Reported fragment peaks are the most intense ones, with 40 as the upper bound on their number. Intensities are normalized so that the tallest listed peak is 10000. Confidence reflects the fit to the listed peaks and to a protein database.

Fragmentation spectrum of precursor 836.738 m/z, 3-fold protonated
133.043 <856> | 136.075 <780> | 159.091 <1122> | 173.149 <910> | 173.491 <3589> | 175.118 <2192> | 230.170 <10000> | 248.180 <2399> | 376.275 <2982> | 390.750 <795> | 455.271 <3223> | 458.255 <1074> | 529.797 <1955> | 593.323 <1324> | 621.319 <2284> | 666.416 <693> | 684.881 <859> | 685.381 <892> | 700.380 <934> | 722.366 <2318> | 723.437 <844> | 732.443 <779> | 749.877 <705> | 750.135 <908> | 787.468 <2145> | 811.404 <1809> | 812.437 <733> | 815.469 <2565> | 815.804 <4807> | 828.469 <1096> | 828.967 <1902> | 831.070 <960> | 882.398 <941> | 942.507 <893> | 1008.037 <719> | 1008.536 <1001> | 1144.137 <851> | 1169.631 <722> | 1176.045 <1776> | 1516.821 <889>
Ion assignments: 133.043 -> imm. C(cam) | 136.075 -> imm. Y | 159.091 -> imm. W | 175.118 -> y(1) | 230.170 -> tag ion | 390.750 -> y(4)²⁺ | 455.271 -> y(5)²⁺ | 458.255 -> b(4) | 593.323 -> a(5) | 621.319 -> b(5) | 722.366 -> b(6) | 749.877 -> y(11)²⁺ | 882.398 -> b(7)
Possible peptides:
* (tmt)-GGGGYTC(cam)QSGSGWDEFTK(tmt)R: 90%
Modifications: a TMT 6/10/11-plex tag on the N-terminus, carbamidomethylation on C7 and a TMT 6/10/11-plex tag on K18; Chemical formula: C102[13C]8H164N28[15N]2O35S; Share of listed intensity explained: 40%; Backbone bonds with an ion: 8 of 18; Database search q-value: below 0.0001; Precursor neutral mass: 2507.192 Da

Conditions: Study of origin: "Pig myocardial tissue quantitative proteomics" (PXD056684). The origin of the sample is Sus scrofa domesticus. Sample details: strain: Large White; material: myocardial tissue. Digestion: trypsin. Precursors were fragmented using HCD; instrument: Orbitrap Fusion.